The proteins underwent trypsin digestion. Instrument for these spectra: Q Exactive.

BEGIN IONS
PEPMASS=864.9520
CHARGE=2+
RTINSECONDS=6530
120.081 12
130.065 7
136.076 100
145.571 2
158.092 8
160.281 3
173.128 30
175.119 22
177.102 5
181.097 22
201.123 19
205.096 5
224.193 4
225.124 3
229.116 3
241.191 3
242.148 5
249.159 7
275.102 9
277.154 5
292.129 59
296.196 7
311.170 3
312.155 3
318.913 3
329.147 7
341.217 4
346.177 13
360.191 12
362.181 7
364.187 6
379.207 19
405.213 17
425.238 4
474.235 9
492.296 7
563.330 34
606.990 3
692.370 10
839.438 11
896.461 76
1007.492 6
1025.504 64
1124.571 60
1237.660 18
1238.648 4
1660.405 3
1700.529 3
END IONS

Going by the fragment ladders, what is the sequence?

The precursor ion (m/z 864.9520, charge 2+) has a neutral mass of 1727.889 Da.

The y series is read from the C-terminus and starts from water plus a proton (19.018):
y1 175.119: +156.101 = R
y3 379.207: +204.088 = tentatively F + G, order unknown
y4 492.296: +113.089 = L/I
y5 563.330: +71.034 = A
y6 692.370: +129.040 = E
y7 839.438: +147.068 = F
y8 896.461: +57.023 = G
y9 1025.504: +129.043 = E
y10 1124.571: +99.067 = V
y11 1237.660: +113.089 = L/I
From the last y ion to the intact peptide (MH+): 491.24 = a gap, left open

Reading from the N-terminal end, the b series starts at a proton (1.007):
b2 201.123: +200.116 = tentatively L/I + S, or T + V, order unknown
b3 364.187: +163.064 = Y

The complement of y 1237.660 lies 128.06 from b 364.187: Q

The steps fix [200.116]YQLVEGFEAL[204.088]R, where a mass stands for residues that they leave open. Mass does not tell L from I, so L stands for either.

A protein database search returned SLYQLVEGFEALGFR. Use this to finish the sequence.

SL accounts for the 200.116 gap (calc. 200.116).
GF accounts for the 204.088 gap (calc. 204.090).
Total: 1727.888 Da calculated, 1727.889 Da from the precursor.

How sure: 0.99
Identified fragments: 175.119 -> y1 | 379.207 -> y3 | 492.296 -> y4 | 563.330 -> y5 | 692.370 -> y6 | 839.438 -> y7 | 896.461 -> y8 | 1025.504 -> y9 | 1124.571 -> y10 | 1237.660 -> y11 | 201.123 -> b2 | 364.187 -> b3 | 158.092 -> y1-NH3 | 362.181 -> y3-NH3 | 1007.492 -> y9-H2O | 346.177 -> b3-H2O | 474.235 -> b4-H2O | 173.128 -> a2 | 177.102 -> int(GF-CO) | 205.096 -> int(GF) | 229.116 -> int(VE) | 242.148 -> int(QL) | 249.159 -> int(LY-CO) | 277.154 -> int(LY) | 292.129 -> int(YQ) | 341.217 -> int(QLV) | 405.213 -> int(LYQ) | 120.081 -> imm. F | 136.076 -> imm. Y